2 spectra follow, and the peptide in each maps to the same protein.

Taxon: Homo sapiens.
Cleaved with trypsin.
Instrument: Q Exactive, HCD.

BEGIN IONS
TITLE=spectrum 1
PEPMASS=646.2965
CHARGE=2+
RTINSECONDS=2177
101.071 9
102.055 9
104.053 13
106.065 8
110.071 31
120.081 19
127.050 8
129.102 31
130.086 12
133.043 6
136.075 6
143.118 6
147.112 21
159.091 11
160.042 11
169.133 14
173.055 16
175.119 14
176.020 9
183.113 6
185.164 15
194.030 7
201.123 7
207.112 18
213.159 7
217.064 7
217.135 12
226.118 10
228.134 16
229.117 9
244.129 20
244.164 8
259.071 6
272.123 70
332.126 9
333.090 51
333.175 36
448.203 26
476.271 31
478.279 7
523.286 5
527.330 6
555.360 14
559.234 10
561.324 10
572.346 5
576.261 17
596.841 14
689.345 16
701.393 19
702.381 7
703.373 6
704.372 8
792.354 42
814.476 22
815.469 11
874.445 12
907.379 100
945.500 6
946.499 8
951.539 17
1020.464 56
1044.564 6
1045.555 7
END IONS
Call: GDVLDCLQDGEK - 99%
Annotation:
101.07,imm Q
102.06,imm E
129.10,y1-18
130.09,y1-17
147.11,y1
173.06,b2
185.16,VL-28 internal
201.12,LD-28 internal
213.16,VL internal
229.12,LD internal
244.13,a3
272.12,b3
332.13,LDC internal
333.18,y3
448.20,y4
559.23,y5-17
576.26,y5
689.35,y6
792.35,y7
907.38,y8
1020.46,y9

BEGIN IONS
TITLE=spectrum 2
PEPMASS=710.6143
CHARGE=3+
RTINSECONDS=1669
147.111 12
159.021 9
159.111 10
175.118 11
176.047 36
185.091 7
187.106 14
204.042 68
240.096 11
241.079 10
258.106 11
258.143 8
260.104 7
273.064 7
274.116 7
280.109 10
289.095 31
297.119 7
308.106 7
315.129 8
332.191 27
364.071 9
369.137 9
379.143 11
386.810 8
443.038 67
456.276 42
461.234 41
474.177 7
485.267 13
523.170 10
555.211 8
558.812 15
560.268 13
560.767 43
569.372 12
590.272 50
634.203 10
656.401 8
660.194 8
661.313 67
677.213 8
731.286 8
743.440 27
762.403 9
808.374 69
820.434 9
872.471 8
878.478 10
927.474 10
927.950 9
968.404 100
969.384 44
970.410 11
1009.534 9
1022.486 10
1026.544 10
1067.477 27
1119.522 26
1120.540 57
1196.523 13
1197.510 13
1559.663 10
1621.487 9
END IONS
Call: (carb)-C(cam)C(cam)QGQEQEVC(cam)FAEEGQK - 90%
Annotation:
147.11,y1
176.05,a1
204.04,b1
240.10,QE-18 internal
258.11,QE internal
258.14,y2-17
260.10,VC(cam) internal
280.11,C(cam)F-28 internal
289.10,C(cam)Q internal
297.12,GQE-18 internal
308.11,C(cam)F internal
315.13,GQE internal
332.19,y3
364.07,b2
379.14,C(cam)FA internal
461.23,y4
474.18,C(cam)QGQ internal
590.27,y5
660.19,b5-17
661.31,y6
677.21,b5
808.37,y7
968.40,y8
1067.48,y9
1196.52,y10

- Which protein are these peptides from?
  Alpha-fetoprotein (AFP, P02771).

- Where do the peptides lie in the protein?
  GDVLDCLQDGEK (272-283), CCQGQEQEVCFAEEGQK (582-598).

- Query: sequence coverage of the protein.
  Together they cover 29 out of 609 residues (5%).